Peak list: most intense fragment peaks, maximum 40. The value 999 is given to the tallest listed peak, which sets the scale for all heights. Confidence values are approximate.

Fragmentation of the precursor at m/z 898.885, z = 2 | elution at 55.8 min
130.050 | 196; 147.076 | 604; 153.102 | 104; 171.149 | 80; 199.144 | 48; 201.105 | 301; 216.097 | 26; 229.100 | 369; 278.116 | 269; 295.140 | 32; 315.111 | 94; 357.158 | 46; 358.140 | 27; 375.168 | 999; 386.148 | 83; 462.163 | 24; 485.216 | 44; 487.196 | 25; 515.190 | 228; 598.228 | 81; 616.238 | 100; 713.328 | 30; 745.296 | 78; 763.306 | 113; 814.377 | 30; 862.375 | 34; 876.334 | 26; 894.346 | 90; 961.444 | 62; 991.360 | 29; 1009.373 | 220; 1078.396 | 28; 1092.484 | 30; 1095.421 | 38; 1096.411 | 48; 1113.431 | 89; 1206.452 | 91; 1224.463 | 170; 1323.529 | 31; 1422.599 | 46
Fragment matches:
375.168 y3
147.076 y1
229.100 internal-PM
201.105 internal-PM-CO
278.116 y2
515.190 internal-PGC(cam)AE
130.050 y1-NH3
616.238 internal-PGC(cam)AET
315.111 internal-PGC(cam)
386.148 internal-PGC(cam)A
171.149 a2
961.444 b9
199.144 b2
357.158 y3-H2O
1422.599 b13
485.216 y4-H2O
713.328 b7
1092.484 b10
814.377 b8
358.140 y3-NH3
216.097 internal-SQ
462.163 internal-C(cam)AET
Top hit: VVPGC(cam)AETFMDSQPMQ [0.99]
Chemical formula: C75H117N19O26S3
Monoisotopic mass: 1795.7579 Da
Bond coverage: 8 of 15
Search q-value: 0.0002
Neutral mass: 1795.755 Da
Order taken from the database: P3-E7, D11-Q13

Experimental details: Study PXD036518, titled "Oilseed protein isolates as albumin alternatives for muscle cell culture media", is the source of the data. Sample conditions: organism: Brassica napus; material: rapeseed protein isolate; extract: alkaline extraction, acid precipitation, soluble at pH 7.2, ultrafiltration 3 kDa. Digest: trypsin. Instrument: Orbitrap Exploris 480 (fragmentation by HCD).